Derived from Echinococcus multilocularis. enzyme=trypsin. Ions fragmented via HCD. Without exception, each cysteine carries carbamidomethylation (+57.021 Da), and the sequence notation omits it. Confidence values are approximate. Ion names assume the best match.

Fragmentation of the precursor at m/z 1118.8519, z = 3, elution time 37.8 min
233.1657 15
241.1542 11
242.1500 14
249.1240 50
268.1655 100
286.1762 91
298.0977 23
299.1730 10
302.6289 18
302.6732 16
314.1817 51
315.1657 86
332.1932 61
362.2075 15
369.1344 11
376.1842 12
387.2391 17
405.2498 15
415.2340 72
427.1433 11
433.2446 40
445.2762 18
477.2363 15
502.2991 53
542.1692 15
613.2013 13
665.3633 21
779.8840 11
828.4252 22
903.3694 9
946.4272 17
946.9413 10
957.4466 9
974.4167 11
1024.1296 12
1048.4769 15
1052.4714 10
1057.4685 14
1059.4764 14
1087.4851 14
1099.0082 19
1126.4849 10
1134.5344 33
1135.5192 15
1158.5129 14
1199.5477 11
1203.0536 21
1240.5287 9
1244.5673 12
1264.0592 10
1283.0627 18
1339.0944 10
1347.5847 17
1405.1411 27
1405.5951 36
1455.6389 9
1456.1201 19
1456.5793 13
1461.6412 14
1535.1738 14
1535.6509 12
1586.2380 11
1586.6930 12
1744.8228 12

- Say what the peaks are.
  y3 (332.1932), y4 (445.2762), y5 (502.2991), y6 (665.3633), y7 (828.4252), y11 (1244.5673), y14²⁺ (779.8840), y16 (1744.8228), y17²⁺ (946.4272), y19²⁺ (1048.4769), y20²⁺ (1099.0082), y21²⁺ (1134.5344), y22²⁺ (1203.0536), y23²⁺ (1283.0627), y24²⁺ (1347.5847), y26²⁺ (1461.6412), y27²⁺ (1535.1738), y28³⁺ (1057.4685), b3 (286.1762), b4 (433.2446), b9 (1087.4851), b10 (1158.5129), b22²⁺ (1199.5477), b23²⁺ (1264.0592), b26²⁺ (1455.6389), y3-H2O (314.1817), y3-NH3 (315.1657), y24-NH3²⁺ (1339.0944), b3-H2O (268.1655), b4-H2O (415.2340), a4 (405.2498), internal LQ (242.1500), internal TF (249.1240), internal CH (298.0977), internal GLQ (299.1730), internal ITF (362.2075), internal CHA (369.1344), internal FID (376.1842), internal TFID (477.2363), internal DECH (542.1692)

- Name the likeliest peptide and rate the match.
  AITFIDECHATGFFGETGRGTEEYYGLQGK [very high]